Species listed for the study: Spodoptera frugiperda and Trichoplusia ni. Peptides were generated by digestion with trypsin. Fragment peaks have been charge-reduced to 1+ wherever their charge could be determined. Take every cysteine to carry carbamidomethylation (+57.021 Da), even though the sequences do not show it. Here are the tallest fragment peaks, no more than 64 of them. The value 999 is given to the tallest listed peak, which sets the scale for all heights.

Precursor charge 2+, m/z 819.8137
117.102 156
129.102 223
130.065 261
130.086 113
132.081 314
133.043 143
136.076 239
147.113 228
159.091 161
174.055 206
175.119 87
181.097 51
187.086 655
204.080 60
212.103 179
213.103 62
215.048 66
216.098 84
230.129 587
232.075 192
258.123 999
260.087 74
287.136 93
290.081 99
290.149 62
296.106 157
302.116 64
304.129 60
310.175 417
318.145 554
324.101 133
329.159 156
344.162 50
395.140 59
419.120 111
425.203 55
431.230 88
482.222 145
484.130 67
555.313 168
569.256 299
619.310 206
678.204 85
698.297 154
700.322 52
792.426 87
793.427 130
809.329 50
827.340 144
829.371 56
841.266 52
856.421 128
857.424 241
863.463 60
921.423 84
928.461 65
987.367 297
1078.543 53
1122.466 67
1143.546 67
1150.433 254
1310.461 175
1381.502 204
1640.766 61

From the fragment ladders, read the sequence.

The precursor's neutral mass is 1637.613 Da, given m/z 819.8137 and charge 2+.

Take water plus a proton (19.018) as the start and read the y series from the C-terminus:
y1 147.113: +128.095 = K
y2 310.175: +163.062 = Y
y3 425.203: +115.028 = D
y4 482.222: +57.019 = G
y5 569.256: +87.034 = S
y6 698.297: +129.041 = E
y7 827.340: +129.043 = E
y8 987.367: +160.027 = C(+57.02)
y9 1150.433: +163.066 = Y
y10 1310.461: +160.028 = C(+57.02)
y11 1381.502: +71.041 = A
What is left from the last y ion to MH+: 257.12 = a gap consistent with A + W, or E + K, or E + Q

b series, read from the N-terminus, starting from a proton (1.007):
b2 258.123: +257.116 = a gap consistent with A + W, or E + Q
b3 329.159: +71.036 = A

What the steps support is <257.116>ACYCEESGDYK; they leave the rest open.

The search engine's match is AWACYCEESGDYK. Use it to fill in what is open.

Gap 257.116 -> AW (257.116)
Whole peptide: calculated 1637.613 Da, measured 1637.613.

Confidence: 99%
Peak identities:
147.113,y1
310.175,y2
425.203,y3
482.222,y4
569.256,y5
698.297,y6
827.340,y7
987.367,y8
1150.433,y9
1310.461,y10
1381.502,y11
258.123,b2
329.159,b3
129.102,y1-H2O
130.086,y1-NH3
809.329,y7-H2O
230.129,a2
204.080,internal AC-CO
232.075,internal AC
260.087,internal SGD
290.081,internal CE
296.106,internal CY-CO
324.101,internal CY
395.140,internal ACY
419.120,internal CEE
484.130,internal CYC
133.043,immonium C(cam)
136.076,immonium Y
159.091,immonium W